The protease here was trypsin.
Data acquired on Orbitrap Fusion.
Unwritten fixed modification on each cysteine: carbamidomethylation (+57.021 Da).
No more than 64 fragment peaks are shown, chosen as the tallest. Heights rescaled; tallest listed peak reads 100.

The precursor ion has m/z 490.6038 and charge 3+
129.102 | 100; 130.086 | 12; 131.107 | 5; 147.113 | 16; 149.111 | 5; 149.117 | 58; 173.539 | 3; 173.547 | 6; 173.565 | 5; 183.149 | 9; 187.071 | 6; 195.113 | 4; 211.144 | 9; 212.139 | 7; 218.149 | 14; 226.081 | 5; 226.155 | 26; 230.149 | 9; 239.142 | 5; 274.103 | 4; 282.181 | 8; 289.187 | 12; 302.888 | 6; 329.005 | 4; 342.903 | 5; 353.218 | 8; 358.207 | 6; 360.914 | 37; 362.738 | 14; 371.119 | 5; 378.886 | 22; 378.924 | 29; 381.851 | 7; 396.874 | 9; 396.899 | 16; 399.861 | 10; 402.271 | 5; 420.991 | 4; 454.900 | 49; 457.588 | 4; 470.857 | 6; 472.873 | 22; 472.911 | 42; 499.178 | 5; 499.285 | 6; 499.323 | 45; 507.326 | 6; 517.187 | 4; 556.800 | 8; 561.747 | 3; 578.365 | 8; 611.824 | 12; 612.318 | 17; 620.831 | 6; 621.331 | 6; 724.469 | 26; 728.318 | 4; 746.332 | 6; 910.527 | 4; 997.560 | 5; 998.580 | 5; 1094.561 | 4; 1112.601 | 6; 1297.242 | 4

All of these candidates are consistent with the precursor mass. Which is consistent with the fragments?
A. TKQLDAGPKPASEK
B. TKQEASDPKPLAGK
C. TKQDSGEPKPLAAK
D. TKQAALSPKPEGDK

C: TKQDSGEPKPLAAK. Series b and y, matched ions: 6 for A, 6 for B, 16 for C and 6 for D.

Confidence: 0.99
Peak labels: 129.102 -> y1-H2O, 130.086 -> y1-NH3, 147.113 -> y1, 212.139 -> b2-H2O, 218.149 -> y2, 230.149 -> b2, 274.103 -> int SGE, 282.181 -> int PLA, 289.187 -> y3, 353.218 -> int PLAA, 358.207 -> b3, 362.738 -> y7^2, 402.271 -> y4, 499.285 -> y10^2, 499.323 -> y5, 507.326 -> int PKPLA, 556.800 -> y11^2, 578.365 -> int PKPLAA, 611.824 -> y12-H2O^2, 612.318 -> y12-NH3^2, 620.831 -> y12^2, 621.331 -> y12^2 13C, 724.469 -> y7, 728.318 -> b7-H2O, 746.332 -> b7, 910.527 -> y9, 997.560 -> y10, 1112.601 -> y11